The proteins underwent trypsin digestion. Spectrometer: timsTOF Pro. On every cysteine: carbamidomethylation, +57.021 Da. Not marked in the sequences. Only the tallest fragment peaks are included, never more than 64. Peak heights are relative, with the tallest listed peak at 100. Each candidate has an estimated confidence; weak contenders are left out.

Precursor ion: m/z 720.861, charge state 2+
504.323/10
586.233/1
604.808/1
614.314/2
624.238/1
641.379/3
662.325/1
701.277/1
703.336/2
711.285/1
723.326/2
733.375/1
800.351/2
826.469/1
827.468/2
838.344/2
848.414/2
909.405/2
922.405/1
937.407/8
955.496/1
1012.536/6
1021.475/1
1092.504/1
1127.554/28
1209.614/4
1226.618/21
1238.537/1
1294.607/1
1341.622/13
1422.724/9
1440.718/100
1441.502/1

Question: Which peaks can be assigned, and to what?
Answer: y4 = 504.323; y5 +H = 641.379; y7 +NA = 826.469; y8 +E = 955.496; y9 +G = 1012.536; y10 +N(deam) = 1127.554; y11 +V = 1226.618; y12 +D = 1341.622; b8 = 800.351; b9 +H = 937.407; b12 +PLF = 1294.607; y11-NH3 = 1209.614; y11-H2O++ = 604.808; y12-H2O++ = 662.325; b7-H2O = 711.285; a9 = 909.405; precursor = 1440.718

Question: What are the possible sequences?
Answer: {"VDVN(deam)GENAHPLFK": "99%"}

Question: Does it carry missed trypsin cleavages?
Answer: It has none.

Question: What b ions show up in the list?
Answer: b8, b9 and b12.

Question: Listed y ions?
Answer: y4, y5, y7, y8, y9, y10, y11 and y12.

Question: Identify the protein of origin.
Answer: Glutathione peroxidase (L916_11927, W2IPH9), residues 145 to 157; it is shared, with other genes numbering 3.